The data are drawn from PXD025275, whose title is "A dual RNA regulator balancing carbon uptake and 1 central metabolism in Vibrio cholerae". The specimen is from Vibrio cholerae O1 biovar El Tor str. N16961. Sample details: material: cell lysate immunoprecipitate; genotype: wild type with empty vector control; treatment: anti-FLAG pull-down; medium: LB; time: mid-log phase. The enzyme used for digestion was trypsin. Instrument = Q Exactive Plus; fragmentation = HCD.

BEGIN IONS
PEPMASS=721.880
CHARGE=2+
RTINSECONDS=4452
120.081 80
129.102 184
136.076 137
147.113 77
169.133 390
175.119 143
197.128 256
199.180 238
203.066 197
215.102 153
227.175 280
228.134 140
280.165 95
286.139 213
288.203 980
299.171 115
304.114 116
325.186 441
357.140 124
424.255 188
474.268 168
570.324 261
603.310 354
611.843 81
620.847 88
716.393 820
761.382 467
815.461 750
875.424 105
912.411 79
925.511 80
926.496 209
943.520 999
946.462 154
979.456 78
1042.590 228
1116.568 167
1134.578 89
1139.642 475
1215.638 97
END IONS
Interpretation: SDTPVQVIEADIR
Confidence: confident, 99%
Matched intensity: 72% | Protein: Carboxy-S-adenosyl-L-methionine synthase (cmoA, Q9KSU2) | Residues: 111-123 | Order not shown by the fragments: S1-D2, A10-D11
What each peak is: 169.133 (int. PV-CO), 175.119 (y1), 197.128 (int. PV), 203.066 (b2), 228.134 (int. VQ), 288.203 (y2), 304.114 (b3), 325.186 (int. PVQ), 424.255 (int. PVQV), 474.268 (y4), 570.324 (y10(2+)), 603.310 (y5), 611.843 (y11-H2O(2+)), 620.847 (y11(2+)), 716.393 (y6), 815.461 (y7), 925.511 (y8-H2O), 926.496 (y8-NH3), 943.520 (y8), 1042.590 (y9), 1139.642 (y10)